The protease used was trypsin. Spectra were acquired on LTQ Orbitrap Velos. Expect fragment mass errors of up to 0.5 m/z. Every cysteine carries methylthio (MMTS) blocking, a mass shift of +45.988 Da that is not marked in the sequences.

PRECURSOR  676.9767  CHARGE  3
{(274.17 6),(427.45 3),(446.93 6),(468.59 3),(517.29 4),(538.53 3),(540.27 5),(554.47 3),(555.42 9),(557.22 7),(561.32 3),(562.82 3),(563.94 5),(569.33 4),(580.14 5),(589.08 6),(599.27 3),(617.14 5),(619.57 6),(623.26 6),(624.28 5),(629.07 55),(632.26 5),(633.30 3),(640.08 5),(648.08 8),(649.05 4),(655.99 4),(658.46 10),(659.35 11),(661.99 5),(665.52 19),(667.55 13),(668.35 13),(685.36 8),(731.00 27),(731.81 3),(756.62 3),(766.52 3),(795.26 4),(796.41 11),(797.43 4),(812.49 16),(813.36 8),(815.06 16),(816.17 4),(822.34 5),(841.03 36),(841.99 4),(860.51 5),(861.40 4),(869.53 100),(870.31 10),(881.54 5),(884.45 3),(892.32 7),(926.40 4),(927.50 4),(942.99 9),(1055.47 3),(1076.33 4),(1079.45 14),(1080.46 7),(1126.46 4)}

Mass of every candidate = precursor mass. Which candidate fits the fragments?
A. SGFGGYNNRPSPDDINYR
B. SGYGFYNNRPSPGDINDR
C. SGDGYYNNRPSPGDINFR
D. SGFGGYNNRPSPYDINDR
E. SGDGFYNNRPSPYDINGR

It's D: SGFGGYNNRPSPYDINDR. b and y ion matches: 14 for A, 10 for B, 5 for C, 19 for D and 4 for E.

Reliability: firm
Peak identities: y(4) (517.29), y(5) (632.26), y(6) (795.26), y(7) (892.32), y(12)++ (731.00), y(13)++ (812.49), y(14)++ (841.03), y(15)++ (869.53), y(16)++ (942.99), y(16)+++ (629.07), y(17)+++ (648.08), b(3)-H2O (274.17)